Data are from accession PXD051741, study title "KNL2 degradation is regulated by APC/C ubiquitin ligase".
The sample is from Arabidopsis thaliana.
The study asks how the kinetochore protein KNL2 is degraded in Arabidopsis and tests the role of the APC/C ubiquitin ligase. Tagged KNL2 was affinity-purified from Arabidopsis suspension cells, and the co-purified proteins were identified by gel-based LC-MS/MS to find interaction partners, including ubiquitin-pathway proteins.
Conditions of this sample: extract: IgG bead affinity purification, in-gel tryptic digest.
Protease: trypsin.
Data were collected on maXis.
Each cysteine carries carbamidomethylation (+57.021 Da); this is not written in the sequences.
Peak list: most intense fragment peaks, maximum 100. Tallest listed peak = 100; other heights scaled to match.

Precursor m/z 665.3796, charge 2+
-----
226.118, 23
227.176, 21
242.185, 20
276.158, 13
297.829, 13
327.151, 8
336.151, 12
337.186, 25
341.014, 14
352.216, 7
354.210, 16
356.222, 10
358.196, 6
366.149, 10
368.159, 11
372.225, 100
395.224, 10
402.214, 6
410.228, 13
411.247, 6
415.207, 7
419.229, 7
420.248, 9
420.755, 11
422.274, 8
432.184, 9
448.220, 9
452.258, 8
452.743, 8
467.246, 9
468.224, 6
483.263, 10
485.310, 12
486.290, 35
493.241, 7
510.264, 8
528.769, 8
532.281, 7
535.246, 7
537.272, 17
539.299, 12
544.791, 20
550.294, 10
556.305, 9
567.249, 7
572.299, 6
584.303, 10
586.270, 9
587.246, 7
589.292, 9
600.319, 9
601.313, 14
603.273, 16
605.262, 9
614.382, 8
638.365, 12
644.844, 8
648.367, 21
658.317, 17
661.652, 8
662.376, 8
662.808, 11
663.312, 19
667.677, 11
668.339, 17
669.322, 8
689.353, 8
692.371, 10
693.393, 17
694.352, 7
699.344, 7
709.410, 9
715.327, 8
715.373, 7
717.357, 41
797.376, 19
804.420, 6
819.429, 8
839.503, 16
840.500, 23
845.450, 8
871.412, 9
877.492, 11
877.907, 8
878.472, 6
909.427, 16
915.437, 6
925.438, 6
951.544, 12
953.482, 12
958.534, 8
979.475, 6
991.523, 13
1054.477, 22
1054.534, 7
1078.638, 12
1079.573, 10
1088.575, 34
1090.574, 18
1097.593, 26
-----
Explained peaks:
372.225 → y3
485.310 → y4
648.367 → y5
877.492 → y7
991.523 → y8
1088.575 → y9
544.791 → y9++
242.185 → b2
845.450 → b7
958.534 → b8
600.319 → y10-NH3++
717.357 → int. PNTQYI
Sequences that fit:
#1 LKPNTQYIPQK, 0.99
Modifications: none
Error: -0.4 ppm
Intensity explained: 23%